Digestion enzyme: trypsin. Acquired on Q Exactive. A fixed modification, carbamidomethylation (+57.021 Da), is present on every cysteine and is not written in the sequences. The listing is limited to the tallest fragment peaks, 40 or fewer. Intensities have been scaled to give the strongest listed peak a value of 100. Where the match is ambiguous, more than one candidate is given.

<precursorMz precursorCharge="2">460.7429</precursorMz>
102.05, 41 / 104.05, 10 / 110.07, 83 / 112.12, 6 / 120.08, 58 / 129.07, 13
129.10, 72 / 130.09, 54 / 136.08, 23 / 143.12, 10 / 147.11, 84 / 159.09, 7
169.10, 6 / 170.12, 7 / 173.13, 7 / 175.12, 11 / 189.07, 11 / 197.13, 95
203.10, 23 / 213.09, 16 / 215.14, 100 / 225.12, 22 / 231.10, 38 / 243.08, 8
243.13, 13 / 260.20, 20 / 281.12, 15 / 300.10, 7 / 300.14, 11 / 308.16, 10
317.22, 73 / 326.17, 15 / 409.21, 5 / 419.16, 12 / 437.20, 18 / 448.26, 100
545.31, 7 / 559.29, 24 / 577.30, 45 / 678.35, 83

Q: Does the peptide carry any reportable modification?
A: Nope.

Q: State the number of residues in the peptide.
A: Residues: 8.

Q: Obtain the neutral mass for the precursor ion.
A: 919.471 Da = 2 × (m/z − 1.00728).

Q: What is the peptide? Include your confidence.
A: ELTEMGLK
Confidence in the match: 0.99

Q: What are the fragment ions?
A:
mz,ion
102.05,a1
104.05,imm M
129.10,y1-H2O
130.09,y1-NH3
147.11,y1
189.07,int MG
203.10,int TE-CO
213.09,int TE-H2O
215.14,a2
225.12,b2-H2O
231.10,int TE
243.13,b2
260.20,y2
317.22,y3
326.17,b3-H2O
419.16,int TEMG
448.26,y4
559.29,y5-H2O
577.30,y5
678.35,y6

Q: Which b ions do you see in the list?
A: b2.

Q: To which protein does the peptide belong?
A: Peptidase T (pepT, S5ZNZ6, Treponema pedis), residues 49 to 56.

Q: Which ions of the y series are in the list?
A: y1, y2, y3, y4, y5 and y6.

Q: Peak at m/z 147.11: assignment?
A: m/z 147.11 = y1; the last residue (K), charge 1+.